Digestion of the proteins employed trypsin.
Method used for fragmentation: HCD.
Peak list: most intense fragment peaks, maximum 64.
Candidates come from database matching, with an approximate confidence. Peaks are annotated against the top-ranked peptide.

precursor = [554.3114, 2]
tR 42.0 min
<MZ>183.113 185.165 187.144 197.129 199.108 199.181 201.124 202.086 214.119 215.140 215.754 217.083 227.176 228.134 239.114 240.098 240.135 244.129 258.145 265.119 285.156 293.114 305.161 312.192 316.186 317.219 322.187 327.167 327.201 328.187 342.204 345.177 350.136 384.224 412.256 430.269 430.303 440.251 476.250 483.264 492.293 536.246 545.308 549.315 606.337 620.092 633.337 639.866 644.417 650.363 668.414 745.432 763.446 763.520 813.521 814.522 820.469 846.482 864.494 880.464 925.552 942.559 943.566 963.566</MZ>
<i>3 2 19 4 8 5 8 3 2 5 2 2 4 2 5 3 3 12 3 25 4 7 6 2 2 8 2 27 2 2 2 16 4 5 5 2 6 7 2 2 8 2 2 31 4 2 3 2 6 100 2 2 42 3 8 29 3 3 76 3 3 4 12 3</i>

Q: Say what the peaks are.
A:
VT-H2O internal 183.11
TI-CO internal 187.14
TI-H2O internal 197.13
VT internal 201.12
TI internal 215.14
GGL internal 228.13
GVT-H2O internal 240.14
b3 244.13
GVT internal 258.15
y2-NH3 305.16
TIT internal 316.19
y2 322.19
b4-H2O 327.17
b4 345.18
b5-H2O 440.25
y4 492.29
parent-H2O^2 545.31
y5 549.32
y6-NH3 633.34
y6 650.36
y7-H2O 745.43
y7 763.45
y8-H2O 846.48
y8 864.49
y9 963.57

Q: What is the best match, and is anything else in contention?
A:
1. SGVTITGGLFR, 0.99

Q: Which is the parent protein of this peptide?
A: Undecaprenyl-diphosphatase (uppP, Q8KFJ7), residues 176 to 186.

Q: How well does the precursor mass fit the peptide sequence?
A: With a calculated m/z of 554.3115, the error comes to -0.1 ppm.

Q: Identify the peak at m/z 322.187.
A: The identity of the m/z 322.187 peak is y2: the last 2 residues (FR), charge 1+.

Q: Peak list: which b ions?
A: b3 and b4.